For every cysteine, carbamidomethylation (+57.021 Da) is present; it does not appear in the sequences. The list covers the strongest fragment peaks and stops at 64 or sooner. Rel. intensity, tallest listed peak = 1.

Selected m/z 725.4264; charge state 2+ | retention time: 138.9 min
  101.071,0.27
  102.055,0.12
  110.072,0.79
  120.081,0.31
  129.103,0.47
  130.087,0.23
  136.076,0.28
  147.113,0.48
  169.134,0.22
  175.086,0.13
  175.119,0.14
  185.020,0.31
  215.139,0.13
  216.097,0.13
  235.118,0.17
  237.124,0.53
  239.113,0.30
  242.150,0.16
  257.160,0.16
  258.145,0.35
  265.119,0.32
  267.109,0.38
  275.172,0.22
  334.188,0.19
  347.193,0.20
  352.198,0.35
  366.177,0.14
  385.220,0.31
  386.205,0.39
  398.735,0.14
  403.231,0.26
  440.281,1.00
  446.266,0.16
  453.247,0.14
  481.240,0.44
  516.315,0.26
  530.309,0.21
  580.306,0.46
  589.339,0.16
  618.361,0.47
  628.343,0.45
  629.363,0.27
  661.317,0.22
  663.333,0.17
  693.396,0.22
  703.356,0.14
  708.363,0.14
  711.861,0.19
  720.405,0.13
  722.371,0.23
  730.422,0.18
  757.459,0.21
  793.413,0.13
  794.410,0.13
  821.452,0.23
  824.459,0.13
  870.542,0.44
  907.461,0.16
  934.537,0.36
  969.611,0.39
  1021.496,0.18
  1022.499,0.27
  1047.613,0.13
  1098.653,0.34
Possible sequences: {"LTHEVLQLIQQK": 0.99}
Intensity explained: 57% | Bond coverage: 10 of 11 | Precursor neutral mass: 1448.838 Da
Ion assignments:
  101.071,0.27 imm(Q)
  102.055,0.12 imm(E)
  110.072,0.79 imm(H)
  120.081,0.31 ?
  129.103,0.47 y1-18
  130.087,0.23 y1-17
  136.076,0.28 ?
  147.113,0.48 y1
  169.134,0.22 ?
  175.086,0.13 ?
  175.119,0.14 ?
  185.020,0.31 ?
  215.139,0.13 b2
  216.097,0.13 ?
  235.118,0.17 ?
  237.124,0.53 ?
  239.113,0.30 TH internal
  242.150,0.16 LQ internal
  257.160,0.16 y2-18
  258.145,0.35 y2-17
  265.119,0.32 ?
  267.109,0.38 HE internal
  275.172,0.22 y2
  334.188,0.19 b3-18
  347.193,0.20 ?
  352.198,0.35 b3
  366.177,0.14 HEV internal
  385.220,0.31 y3-18
  386.205,0.39 y3-17
  398.735,0.14 ?
  403.231,0.26 y3
  440.281,1.00 ?
  446.266,0.16 ?
  453.247,0.14 a4
  481.240,0.44 b4
  516.315,0.26 y4
  530.309,0.21 ?
  580.306,0.46 b5
  589.339,0.16 ?
  618.361,0.47 y10^2
  628.343,0.45 ?
  629.363,0.27 ?
  661.317,0.22 ?
  663.333,0.17 ?
  693.396,0.22 b6
  703.356,0.14 ?
  708.363,0.14 ?
  711.861,0.19 ?
  720.405,0.13 ?
  722.371,0.23 ?
  730.422,0.18 ?
  757.459,0.21 y6
  793.413,0.13 ?
  794.410,0.13 ?
  821.452,0.23 b7
  824.459,0.13 ?
  870.542,0.44 y7
  907.461,0.16 ?
  934.537,0.36 b8
  969.611,0.39 y8
  1021.496,0.18 ?
  1022.499,0.27 ?
  1047.613,0.13 b9
  1098.653,0.34 y9

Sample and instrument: The sample derives from Homo sapiens. Cleaved with trypsin. The technique used to fragment the peptides was HCD.